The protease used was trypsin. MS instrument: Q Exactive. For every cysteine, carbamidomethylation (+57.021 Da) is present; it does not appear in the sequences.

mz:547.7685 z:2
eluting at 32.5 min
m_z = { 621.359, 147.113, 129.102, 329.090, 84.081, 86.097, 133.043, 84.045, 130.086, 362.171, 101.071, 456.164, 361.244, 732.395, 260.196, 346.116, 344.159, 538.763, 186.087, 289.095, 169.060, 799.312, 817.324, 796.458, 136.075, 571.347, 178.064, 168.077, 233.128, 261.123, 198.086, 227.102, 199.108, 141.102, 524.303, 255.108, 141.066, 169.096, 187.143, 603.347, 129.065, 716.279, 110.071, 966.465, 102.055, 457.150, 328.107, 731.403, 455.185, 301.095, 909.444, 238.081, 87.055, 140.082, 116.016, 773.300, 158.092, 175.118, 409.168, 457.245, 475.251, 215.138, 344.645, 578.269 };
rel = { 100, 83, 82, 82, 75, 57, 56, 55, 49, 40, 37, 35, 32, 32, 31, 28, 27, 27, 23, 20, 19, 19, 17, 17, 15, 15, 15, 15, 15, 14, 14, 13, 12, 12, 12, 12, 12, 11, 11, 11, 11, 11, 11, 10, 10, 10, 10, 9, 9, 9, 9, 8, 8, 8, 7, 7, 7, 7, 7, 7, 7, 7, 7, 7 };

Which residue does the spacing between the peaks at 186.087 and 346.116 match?
A gap of 160.029 fits cysteine (C) with carbamidomethylation, residue mass 160.031.

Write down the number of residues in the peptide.
A total of 9 residues.

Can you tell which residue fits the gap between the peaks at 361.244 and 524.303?
Subtraction gives 163.059, which matches the residue mass of tyrosine (Y) (163.063).

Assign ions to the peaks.
immonium Q-NH3	84.045
immonium K-NH3	84.081
immonium L/I	86.097
a1	101.071
y1-H2O	129.102
y1-NH3	130.086
immonium C(cam)	133.043
immonium Y	136.075
y1	147.113
a2	158.092
b2-H2O	168.077
b2-NH3	169.060
b2	186.087
TI-CO internal	187.143
TI internal	215.138
PY-CO internal	233.128
y2	260.196
PY internal	261.123
CQ internal	289.095
b3-H2O	328.107
b3-NH3	329.090
PYT-H2O internal	344.159
b3	346.116
y3	361.244
PYT internal	362.171
b4-H2O	456.164
b4-NH3	457.150
PYTI internal	475.251
y4	524.303
prec-H2O++	538.763
y5-H2O	603.347
y5	621.359
b6-H2O	716.279
y6-H2O	731.403
y6-NH3	732.395
b7-H2O	817.324
y7	909.444
y8	966.465

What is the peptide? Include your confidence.
QGCQPYTIK (prob. 0.99)

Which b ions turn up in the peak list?
b2 and b3.

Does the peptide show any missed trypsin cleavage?
No.

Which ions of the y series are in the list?
y1, y2, y3, y4, y5, y7 and y8.

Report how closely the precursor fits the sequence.
Calculated m/z: 547.7686; error: -0.2 ppm.